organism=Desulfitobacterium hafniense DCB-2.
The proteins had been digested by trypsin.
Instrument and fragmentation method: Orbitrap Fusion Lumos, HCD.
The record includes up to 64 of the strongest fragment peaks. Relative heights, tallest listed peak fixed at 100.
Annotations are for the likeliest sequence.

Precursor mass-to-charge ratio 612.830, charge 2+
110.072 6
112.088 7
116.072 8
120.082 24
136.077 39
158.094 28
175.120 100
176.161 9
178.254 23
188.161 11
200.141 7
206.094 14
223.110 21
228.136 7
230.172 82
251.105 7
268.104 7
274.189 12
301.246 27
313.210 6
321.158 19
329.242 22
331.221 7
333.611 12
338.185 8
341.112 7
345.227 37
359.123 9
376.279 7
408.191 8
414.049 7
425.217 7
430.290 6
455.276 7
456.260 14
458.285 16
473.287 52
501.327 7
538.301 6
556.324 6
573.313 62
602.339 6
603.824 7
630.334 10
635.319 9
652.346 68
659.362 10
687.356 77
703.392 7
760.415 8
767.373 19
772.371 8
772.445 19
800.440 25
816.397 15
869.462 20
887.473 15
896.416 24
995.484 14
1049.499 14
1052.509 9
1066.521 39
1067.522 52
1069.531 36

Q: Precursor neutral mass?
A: Subtract 1.00728 from the m/z and multiply the result by 2: 1223.645 Da.

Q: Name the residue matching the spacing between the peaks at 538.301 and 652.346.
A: Subtraction gives 114.045, which matches the residue mass of asparagine (N) (114.043).

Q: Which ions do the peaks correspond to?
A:
  175.120 y1+ +R
  338.185 y2+ +Y
  425.217 y3+ +S
  538.301 y4+ +L
  652.346 y5+ +N
  767.373 y6+ +D
  896.416 y7+ +E
  329.242 b1+ +(+229.16)-V
  458.285 b2+ +E
  573.313 b3+ +D
  687.356 b4+ +N
  800.440 b5+ +L
  887.473 b6+ +S
  158.094 y1-NH3+
  321.158 y2-NH3+
  408.191 y3-NH3+
  635.319 y5-NH3+
  869.462 b6-H2O+
  301.246 a1+
  430.290 a2+
  659.362 a4+
  772.445 a5+
  603.824 precursor-H2O++
  200.141 NL-CO internal
  223.110 SY-CO internal
  228.136 NL internal
  251.105 SY internal
  341.112 EDN-H2O internal
  359.123 EDN internal
  112.088 R-NH3 immonium
  136.077 Y immonium
  230.172 tag ion

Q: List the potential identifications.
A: (+229.16)-VEDNLSYR
ID confidence: 99%

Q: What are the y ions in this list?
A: y1, y2, y3, y4, y5, y6 and y7.

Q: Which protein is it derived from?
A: histidine kinase (Dhaf_1253, B8G195), residues 125 to 132.